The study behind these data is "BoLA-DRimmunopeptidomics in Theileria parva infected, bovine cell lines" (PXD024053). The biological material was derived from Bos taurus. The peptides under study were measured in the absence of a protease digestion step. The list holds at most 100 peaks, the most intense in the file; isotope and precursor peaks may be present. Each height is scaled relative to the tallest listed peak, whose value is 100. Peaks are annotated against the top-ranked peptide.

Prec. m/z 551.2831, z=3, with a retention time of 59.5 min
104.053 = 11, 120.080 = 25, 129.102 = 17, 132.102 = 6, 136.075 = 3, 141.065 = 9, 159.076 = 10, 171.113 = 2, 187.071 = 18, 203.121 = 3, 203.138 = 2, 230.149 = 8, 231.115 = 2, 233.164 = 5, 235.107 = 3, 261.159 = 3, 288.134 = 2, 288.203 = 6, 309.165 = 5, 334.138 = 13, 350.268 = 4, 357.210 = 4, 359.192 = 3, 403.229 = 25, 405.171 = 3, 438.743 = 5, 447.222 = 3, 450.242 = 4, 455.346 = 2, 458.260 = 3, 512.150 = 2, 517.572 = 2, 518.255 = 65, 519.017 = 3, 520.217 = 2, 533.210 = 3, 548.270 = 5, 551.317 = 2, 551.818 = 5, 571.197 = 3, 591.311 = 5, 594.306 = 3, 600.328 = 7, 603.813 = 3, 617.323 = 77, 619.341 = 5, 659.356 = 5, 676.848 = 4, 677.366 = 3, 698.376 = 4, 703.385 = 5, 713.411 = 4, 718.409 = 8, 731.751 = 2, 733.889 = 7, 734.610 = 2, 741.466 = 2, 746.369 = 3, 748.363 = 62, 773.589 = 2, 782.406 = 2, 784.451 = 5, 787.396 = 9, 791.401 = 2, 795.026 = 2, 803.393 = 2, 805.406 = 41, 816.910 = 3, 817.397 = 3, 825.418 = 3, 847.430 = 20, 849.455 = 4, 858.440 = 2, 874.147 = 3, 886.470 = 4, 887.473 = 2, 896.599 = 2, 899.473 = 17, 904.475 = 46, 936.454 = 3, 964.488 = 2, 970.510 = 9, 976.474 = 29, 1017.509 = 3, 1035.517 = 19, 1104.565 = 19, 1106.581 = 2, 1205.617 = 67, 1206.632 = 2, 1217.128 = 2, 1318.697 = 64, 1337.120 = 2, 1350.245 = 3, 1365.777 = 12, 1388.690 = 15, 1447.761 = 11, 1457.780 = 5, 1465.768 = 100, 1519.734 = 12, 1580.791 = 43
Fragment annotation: 104.053 is imm M; 120.080 is imm F; 132.102 is y1; 159.076 is a2; 187.071 is b2; 203.121 is VM-28 internal; 230.149 is TK internal; 231.115 is VM internal; 233.164 is FL-28 internal; 261.159 is FL internal; 288.203 is y2; 309.165 is y5^2+; 334.138 is b3; 357.210 is KEV internal; 359.192 is TKE internal; 403.229 is y3; 447.222 is b4; 458.260 is TKEV internal; 518.255 is y4; 548.270 is b5; 594.306 is y10-18^2+; 617.323 is y5; 748.363 is y6; 787.396 is b7-18; 805.406 is b7; 847.430 is y7; 886.470 is b8-18; 887.473 is b8-18 iso1; 904.475 is b8; 976.474 is y8; 1017.509 is b9-18; 1035.517 is b9; 1104.565 is y9; 1205.617 is y10; 1318.697 is y11; 1447.761 is y12-18; 1465.768 is y12; 1580.791 is y13
Top hit: ADFLTKEVMVDDRL
Est. probability: 99%
Also possible: none in contention
Molecular formula: C72H118N18O24S
Calculated mass: 1650.8287 Da
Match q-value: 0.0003
Protein: Ras-related protein Rab-7a (RAB7A, Q3T0F5)
Location: 43-56
Precursor neutral mass: 1650.827 Da
Stretches of unproven order: none